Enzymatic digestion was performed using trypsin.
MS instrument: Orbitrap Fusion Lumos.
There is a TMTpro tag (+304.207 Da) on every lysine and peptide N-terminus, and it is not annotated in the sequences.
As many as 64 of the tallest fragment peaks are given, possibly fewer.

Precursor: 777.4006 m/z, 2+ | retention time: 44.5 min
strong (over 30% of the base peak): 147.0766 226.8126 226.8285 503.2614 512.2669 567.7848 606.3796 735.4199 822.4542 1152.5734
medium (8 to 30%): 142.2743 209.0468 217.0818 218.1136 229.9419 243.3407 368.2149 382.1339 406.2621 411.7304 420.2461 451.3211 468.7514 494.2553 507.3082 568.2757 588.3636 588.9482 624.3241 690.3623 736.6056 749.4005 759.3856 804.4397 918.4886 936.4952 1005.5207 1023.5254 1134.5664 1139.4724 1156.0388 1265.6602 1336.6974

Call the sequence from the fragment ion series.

The uncharged mass of the precursor at m/z 777.4006 (2+) is 1552.787 Da.

b ions in order from the N-terminus, measured from a proton (1.007):
b1 406.2621: +405.2548 = T with the terminal +304.21
b2 507.3082: +101.0461 = T
b3 606.3796: +99.0714 = V
b4 735.4199: +129.0403 = E
b5 822.4542: +87.0343 = S
b6 936.4952: +114.0410 = N
b7 1023.5254: +87.0302 = S
b8 1152.5734: +129.0480 = E
b9 1265.6602: +113.0868 = L/I
b10 1336.6974: +71.0372 = A
Between the last b ion and the whole peptide (MH+ - H2O): 199.09 = a gap, perhaps A + Q

These singly charged ions give only part of the sequence: TTVESNSELA[199.09 Da]. Any L could be I.

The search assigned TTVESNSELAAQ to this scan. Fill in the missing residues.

AQ accounts for the 199.09 gap (calc. 199.096).
Peptide mass: 1552.791 Da (calculated).

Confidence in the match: 0.99
Ions assigned: y1 = 147.0766 | ES internal = 217.0818 | y2 = 218.1136 | b1 = 406.2621 | b2 = 507.3082 | b3-H2O = 588.3636 | b3 = 606.3796 | b4 = 735.4199 | b5-H2O = 804.4397 | b5 = 822.4542 | b6-H2O = 918.4886 | b6 = 936.4952 | b7-H2O = 1005.5207 | b7 = 1023.5254 | b8-H2O = 1134.5664 | b8 = 1152.5734 | b9 = 1265.6602 | b10 = 1336.6974